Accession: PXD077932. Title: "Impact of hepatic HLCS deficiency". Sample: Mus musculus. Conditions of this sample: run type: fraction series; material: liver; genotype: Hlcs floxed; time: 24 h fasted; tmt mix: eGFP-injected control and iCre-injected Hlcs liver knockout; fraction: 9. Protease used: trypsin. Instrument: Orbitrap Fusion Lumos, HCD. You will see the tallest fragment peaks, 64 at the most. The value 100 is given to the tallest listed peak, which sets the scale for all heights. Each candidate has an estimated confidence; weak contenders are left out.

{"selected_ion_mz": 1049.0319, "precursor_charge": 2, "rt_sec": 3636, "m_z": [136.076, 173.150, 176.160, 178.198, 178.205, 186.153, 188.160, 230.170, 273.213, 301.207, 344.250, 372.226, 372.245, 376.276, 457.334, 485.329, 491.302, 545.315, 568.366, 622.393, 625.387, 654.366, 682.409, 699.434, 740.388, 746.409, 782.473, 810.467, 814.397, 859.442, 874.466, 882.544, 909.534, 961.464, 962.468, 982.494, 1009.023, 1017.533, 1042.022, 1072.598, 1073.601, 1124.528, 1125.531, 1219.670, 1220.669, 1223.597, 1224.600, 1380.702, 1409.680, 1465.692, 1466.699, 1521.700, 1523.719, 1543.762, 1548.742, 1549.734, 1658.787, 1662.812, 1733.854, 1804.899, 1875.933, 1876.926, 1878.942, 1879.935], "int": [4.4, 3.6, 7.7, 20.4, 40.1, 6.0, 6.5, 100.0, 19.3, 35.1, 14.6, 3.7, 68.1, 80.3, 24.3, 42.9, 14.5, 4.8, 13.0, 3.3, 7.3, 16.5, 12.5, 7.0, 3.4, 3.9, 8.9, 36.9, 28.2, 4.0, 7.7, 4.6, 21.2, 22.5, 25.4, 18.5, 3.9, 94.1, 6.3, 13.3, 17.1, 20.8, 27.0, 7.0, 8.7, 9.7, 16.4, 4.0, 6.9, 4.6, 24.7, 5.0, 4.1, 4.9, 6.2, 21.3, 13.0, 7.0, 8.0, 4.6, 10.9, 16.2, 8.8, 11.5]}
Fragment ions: {"imm Y": 136.08, "cleaved tag": 230.17, "a1": 273.21, "b1": 301.21, "a2": 344.25, "b2": 372.25, "y1": 376.28, "a3": 457.33, "b3": 485.33, "y2": 491.30, "b4-CH4SO": 568.37, "b5-CH4SO": 625.39, "y3": 654.37, "b6-CH4SO": 682.41, "b6": 746.41, "b7-CH4SO": 810.47, "y4": 814.40, "b7": 874.47, "b8-CH4SO": 909.53, "y5": 961.46, "y5 iso1": 962.47, "b9-CH4SO": 1072.60, "b9-CH4SO iso1": 1073.60, "y6": 1124.53, "y6 iso1": 1125.53, "b10-CH4SO": 1219.67, "b10-CH4SO iso1": 1220.67, "y7": 1223.60, "y10": 1465.69, "y11-CH4SO": 1548.74}
Proposed sequence: [TMT6plex]-AALM[Oxidation]GGQVYFC[Carbamidomethyl]YDK[TMT6plex] (99%)
Formula: C89[13C]8H147N19[15N]2O26S2
Theoretical neutral mass: 2096.0477 Da
Precursor mass error: +0.8 ppm
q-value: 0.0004
Organism: Mus musculus